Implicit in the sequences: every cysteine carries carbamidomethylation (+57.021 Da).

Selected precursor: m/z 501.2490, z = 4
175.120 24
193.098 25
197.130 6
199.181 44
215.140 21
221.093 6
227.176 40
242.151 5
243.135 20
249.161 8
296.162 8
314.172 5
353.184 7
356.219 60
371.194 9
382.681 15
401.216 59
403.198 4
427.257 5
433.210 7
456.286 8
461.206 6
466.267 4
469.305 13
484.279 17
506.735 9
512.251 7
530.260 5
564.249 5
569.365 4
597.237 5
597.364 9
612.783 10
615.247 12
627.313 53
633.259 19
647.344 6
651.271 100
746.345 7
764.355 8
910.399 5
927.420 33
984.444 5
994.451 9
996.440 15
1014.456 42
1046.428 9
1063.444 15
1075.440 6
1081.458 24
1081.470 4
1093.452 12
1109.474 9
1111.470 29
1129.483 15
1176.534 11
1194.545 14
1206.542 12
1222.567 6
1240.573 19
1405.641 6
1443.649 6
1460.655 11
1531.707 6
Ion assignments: y1 (175.120), y3 (401.216), y5 (651.271), y6 (764.355), y6++ (382.681), y7 (927.420), y8 (1014.456), y9 (1129.483), y11 (1405.641), b2 (227.176), b3 (356.219), b4 (469.305), b6 (597.364), y5-H2O (633.259), y6-H2O (746.345), y7-NH3 (910.399), y8-H2O (996.440), y9-H2O (1111.470), y10-H2O++ (612.783), a2 (199.181), a6 (569.365), internal GY-CO (193.098), internal IE-CO (215.140), internal GY (221.093), internal LAG (242.151), internal IE (243.135), internal ELA-H2O (296.162), internal ELA (314.172), internal ELAG (371.194), internal IELA (427.257)
Shortlist:
#1 IIELAGYLDSYIPEPER and an aluminium ion in place of three protons (+23.958 Da), position not fixed by the fragments, strong

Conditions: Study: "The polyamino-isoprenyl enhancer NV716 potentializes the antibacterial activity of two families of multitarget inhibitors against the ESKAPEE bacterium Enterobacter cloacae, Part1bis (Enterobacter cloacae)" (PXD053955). Species: Enterobacter cloacae. Conditions of this sample: strain: ATCC 23355; material: cell lysate; extract: streptavidin enrichment of click-labelled proteins. Proteolysis: trypsin. The mass spectrometer used for acquisition was Q Exactive Plus. Where isotope peaks gave a fragment's charge, it was converted to its singly charged m/z.